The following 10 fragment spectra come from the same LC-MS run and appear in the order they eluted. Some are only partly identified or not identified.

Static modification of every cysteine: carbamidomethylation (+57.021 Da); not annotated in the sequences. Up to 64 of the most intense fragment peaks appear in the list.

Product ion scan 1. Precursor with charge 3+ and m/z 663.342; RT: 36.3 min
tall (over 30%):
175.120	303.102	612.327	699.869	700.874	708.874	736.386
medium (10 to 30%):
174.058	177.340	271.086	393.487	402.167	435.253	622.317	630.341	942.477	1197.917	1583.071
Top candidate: [Acetyl]-MEVK[Acetyl]PPPGRPQPDSGRR, probability 0.90
Monoisotopic mass: 1987.0058 Da; Measured neutral mass: 1987.004 Da
Assigned peaks: 175.120 = y1, 708.874 = y13^2, 174.058 = b1, 303.102 = b2, 402.167 = b3, 699.869 = b12^2

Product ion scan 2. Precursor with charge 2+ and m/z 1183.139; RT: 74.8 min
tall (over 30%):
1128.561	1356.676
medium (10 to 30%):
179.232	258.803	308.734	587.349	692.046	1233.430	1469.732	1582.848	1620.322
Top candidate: LVGQGASAVLLDLPNSGGEAQAK[Acetyl]K, probability 0.55
Measured neutral mass: 2364.263 Da
Assigned peaks: 587.349 = y5, 1128.561 = y11, 1356.676 = y13, 1469.732 = y14, 1582.848 = y15

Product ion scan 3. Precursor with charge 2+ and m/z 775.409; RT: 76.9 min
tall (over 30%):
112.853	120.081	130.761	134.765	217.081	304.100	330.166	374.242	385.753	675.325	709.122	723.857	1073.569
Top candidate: TDIFGVEETAIGK[Acetyl]K, probability 0.85 / TDIFGVEETAIGKK[Acetyl], probability 0.05
Monoisotopic mass: 1548.8035 Da; Measured neutral mass: 1548.803 Da
Assigned peaks (best match): 374.242 = y3, 1073.569 = y10, 217.081 = b2, 330.166 = b3, 120.081 = F immonium

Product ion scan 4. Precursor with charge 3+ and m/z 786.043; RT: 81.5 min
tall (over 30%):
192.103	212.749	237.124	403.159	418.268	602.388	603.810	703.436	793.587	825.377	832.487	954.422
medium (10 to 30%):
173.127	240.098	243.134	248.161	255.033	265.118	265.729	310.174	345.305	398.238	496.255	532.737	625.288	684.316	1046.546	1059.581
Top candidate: QQYESVAAK[Acetyl]NLQEAEEWYK, probability 0.90
Monoisotopic mass: 2355.1019 Da; Measured neutral mass: 2355.107 Da
Assigned peaks: 310.174 = y2, 496.255 = y3, 625.288 = y4, 825.377 = y6, 954.422 = y7, 532.737 = y8-18^2, 240.098 = b2-17, 403.159 = b3-17, 398.238 = int K[Acetyl]NL

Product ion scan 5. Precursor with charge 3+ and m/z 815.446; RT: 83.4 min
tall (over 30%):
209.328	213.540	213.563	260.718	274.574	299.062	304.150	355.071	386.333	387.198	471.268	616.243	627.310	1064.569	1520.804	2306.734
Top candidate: KMGLVDQLVEPLGPGLK[Acetyl]PPEER, probability 0.50 / K[Acetyl]MGLVDQLVEPLGPGLKPPEER, probability 0.10
Measured neutral mass: 2443.316 Da
Assigned peaks (best match): 627.310 = y5, 1064.569 = y9

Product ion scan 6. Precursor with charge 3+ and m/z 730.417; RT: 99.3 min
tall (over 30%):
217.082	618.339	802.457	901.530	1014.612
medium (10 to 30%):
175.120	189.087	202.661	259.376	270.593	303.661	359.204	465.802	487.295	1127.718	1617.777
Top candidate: SELTGKFEK[Acetyl]LIVALMKPSR, probability 0.55 / SELTGK[Acetyl]FEKLIVALMKPSR, probability 0.45
Measured neutral mass: 2188.229 Da
Assigned peaks (best match): 175.120 = y1, 359.204 = y3, 487.295 = y4, 618.339 = y5, 802.457 = y7, 901.530 = y8, 1014.612 = y9, 217.082 = b2, 189.087 = a2

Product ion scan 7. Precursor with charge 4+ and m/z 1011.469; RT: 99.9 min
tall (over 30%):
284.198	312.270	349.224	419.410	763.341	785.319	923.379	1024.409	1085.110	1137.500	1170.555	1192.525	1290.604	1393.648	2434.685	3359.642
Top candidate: GLIWWMNHMASHPVLAQCDVFQHFLTCPSSTDEK, probability 0.60
Measured neutral mass: 4041.847 Da
Assigned peaks: 763.341 = y7, 923.379 = y8, 1024.409 = y9, 1137.500 = y10, 284.198 = b3, 1393.648 = y24-17^2

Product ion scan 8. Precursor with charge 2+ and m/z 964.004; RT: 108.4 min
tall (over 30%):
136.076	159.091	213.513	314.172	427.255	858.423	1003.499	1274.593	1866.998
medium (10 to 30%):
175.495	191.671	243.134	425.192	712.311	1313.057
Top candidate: ELAILLGMLDPAEK[Acetyl]DEK, probability 0.80 / ELAILLGMLDPAEKDEK[Acetyl], probability 0.05
Measured neutral mass: 1925.993 Da
Assigned peaks (best match): 858.423 = y7, 1274.593 = y11, 243.134 = b2, 314.172 = b3, 427.255 = b4, 712.311 = int PAEK[Acetyl]DE

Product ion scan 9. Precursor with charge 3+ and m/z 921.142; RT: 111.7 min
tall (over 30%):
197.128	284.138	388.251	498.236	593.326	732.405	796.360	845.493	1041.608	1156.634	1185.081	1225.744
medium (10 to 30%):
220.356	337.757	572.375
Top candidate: EEPWVDPNSPVLLEDPVLCALAK[Acetyl]K, probability 0.85 / EEPWVDPNSPVLLEDPVLCALAKK[Acetyl], probability 0.05
Monoisotopic mass: 2760.4044 Da; Measured neutral mass: 2760.404 Da
Assigned peaks (best match): 388.251 = y3, 572.375 = y5, 732.405 = y6, 845.493 = y7, 1041.608 = y9, 1156.634 = y10, 197.128 = int PV, 284.138 = int PW, 498.236 = int PWVD

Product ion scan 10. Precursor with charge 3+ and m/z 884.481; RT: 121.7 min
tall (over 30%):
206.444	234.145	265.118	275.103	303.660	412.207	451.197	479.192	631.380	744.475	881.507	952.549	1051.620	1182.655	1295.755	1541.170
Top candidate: EYGFVLLTGAASFIMVAHLAINVSK, probability 0.90
Monoisotopic mass: 2650.4193 Da; Measured neutral mass: 2650.421 Da
Assigned peaks: 234.145 = y2, 631.380 = y6, 744.475 = y7, 881.507 = y8, 952.549 = y9, 1051.620 = y10, 1182.655 = y11, 1295.755 = y12, 275.103 = b2-18, 479.192 = b4-18, 265.118 = a2

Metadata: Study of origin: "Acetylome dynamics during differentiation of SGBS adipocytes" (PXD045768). Source species: Homo sapiens. Sample conditions: strain: SGBS; material: differentiating adipocytes (cells); treatment: adipogenic differentiation; extract: acetyl-lysine immunoaffinity enriched peptides. For digestion, trypsin was used. MS used: Q Exactive HF.